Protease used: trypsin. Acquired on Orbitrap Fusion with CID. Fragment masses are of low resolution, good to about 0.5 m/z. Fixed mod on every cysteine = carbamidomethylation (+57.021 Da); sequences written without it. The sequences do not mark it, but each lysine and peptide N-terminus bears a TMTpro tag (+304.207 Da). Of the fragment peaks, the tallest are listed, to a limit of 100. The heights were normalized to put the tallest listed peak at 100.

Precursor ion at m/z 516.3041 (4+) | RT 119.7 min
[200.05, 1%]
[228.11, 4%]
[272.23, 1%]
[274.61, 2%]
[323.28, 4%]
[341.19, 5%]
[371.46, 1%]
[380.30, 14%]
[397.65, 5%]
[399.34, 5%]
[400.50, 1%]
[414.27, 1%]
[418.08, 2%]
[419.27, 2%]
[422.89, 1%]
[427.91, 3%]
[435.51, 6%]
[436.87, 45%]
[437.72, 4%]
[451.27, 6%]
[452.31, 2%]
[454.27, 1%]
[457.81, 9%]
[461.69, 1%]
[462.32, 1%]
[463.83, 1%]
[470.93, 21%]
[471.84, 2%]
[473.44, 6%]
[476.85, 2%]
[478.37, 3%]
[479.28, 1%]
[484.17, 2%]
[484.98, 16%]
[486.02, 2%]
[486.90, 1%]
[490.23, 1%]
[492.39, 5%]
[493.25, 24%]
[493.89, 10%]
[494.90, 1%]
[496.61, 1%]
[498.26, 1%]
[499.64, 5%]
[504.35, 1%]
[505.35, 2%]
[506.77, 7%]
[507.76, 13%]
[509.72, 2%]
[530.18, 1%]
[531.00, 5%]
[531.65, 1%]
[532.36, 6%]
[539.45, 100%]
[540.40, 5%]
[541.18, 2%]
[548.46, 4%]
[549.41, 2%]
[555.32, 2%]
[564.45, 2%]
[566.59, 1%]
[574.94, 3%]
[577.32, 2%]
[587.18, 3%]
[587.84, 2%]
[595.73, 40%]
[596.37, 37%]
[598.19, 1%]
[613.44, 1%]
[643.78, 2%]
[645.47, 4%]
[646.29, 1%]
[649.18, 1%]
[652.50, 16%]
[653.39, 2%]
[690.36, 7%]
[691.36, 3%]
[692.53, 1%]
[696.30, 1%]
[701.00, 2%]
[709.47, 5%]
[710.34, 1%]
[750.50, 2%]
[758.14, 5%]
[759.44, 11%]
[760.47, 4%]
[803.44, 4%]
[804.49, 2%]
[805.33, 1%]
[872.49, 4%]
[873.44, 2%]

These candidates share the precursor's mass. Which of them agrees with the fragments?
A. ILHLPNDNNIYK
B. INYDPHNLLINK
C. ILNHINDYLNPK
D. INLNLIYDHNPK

D = INLNLIYDHNPK.

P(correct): 0.99
Peak annotations: 380.30 (b4²⁺); 436.87 (b5²⁺); 451.27 (y1); 452.31 (y1 isotope); 457.81 (y5²⁺); 493.25 (b6²⁺); 532.36 (b2); 539.45 (y6²⁺); 548.46 (y2); 595.73 (y7²⁺); 645.47 (b3); 646.29 (b3 isotope); 652.50 (y8²⁺); 709.47 (y9²⁺); 759.44 (b4); 760.47 (b4 isotope); 872.49 (b5); 873.44 (b5 isotope)